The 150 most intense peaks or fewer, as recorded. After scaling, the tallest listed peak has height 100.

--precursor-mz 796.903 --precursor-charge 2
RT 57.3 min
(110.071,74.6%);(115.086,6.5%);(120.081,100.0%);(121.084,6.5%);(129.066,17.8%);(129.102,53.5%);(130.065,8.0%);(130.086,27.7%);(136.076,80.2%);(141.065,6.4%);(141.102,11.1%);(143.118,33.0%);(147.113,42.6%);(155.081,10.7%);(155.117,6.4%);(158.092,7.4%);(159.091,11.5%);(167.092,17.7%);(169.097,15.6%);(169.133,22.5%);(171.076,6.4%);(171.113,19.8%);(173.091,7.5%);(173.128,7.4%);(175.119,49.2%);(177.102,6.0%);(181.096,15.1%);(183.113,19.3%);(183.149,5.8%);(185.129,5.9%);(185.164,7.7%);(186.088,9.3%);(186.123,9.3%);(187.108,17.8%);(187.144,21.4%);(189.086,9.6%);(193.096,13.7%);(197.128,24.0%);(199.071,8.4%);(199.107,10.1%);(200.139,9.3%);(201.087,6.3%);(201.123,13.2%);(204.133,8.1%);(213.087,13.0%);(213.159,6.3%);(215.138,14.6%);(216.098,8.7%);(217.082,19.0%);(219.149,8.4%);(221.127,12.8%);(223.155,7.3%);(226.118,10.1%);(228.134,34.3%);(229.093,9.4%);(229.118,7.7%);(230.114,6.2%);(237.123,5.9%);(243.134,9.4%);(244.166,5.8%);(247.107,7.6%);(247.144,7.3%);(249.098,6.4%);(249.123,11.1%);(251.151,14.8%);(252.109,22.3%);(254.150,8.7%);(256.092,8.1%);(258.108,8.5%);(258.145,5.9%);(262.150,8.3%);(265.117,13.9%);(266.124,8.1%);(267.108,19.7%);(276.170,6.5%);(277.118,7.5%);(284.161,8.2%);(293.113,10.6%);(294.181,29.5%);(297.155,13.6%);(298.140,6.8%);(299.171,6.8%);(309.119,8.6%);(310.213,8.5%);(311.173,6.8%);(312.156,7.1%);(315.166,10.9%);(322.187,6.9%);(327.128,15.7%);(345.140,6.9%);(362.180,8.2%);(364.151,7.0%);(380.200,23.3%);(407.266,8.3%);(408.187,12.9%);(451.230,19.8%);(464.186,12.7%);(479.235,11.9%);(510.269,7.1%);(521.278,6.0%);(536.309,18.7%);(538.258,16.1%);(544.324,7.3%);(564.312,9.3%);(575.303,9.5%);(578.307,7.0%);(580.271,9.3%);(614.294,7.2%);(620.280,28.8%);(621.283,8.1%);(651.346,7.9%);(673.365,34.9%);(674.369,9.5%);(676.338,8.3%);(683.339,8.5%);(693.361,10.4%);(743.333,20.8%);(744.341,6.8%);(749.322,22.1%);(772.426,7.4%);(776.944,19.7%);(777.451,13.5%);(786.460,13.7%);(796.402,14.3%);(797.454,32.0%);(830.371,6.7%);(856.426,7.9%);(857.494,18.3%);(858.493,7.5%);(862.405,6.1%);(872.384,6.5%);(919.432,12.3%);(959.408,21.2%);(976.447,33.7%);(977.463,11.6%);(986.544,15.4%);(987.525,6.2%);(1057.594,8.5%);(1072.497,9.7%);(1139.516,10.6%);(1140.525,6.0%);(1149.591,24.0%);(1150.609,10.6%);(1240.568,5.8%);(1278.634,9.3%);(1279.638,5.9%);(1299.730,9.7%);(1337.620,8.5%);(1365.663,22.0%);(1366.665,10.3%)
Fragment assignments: 147.11 [y1], 294.18 [y2], 407.27 [y3], 536.31 [y4], 673.37 [y5], 786.46 [y6], 857.49 [y7], 986.54 [y8], 1149.59 [y9], 575.30 [y9++], 1278.63 [y10], 1365.66 [y11], 683.34 [y11++], 129.07 [b2], 228.13 [b3], 315.17 [b4], 129.10 [y1-H2O], 130.09 [y1-NH3], 276.17 [y2-H2O], 297.16 [b4-H2O], 200.14 [a3], 258.15 [int AVS], 322.19 [int ALH], 364.15 [int YEA], 451.23 [int EALH], 110.07 [immonium H], 120.08 [immonium F], 136.08 [immonium Y], 121.08 [immonium F 13C], 674.37 [y5 13C], 858.49 [y7 13C], 1279.64 [y10 13C], 1366.67 [y11 13C]
Shortlist:
1. GAVSEYEALHEIFK 99%
Modifications: none
From protein: Ribonuclease T (rnt, P66682)
Residues: 88-101
Taxon: Escherichia coli

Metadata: The sample derives from Escherichia coli. Proteins were subjected to digestion with trypsin. Spectra were recorded on Q Exactive using HCD fragmentation.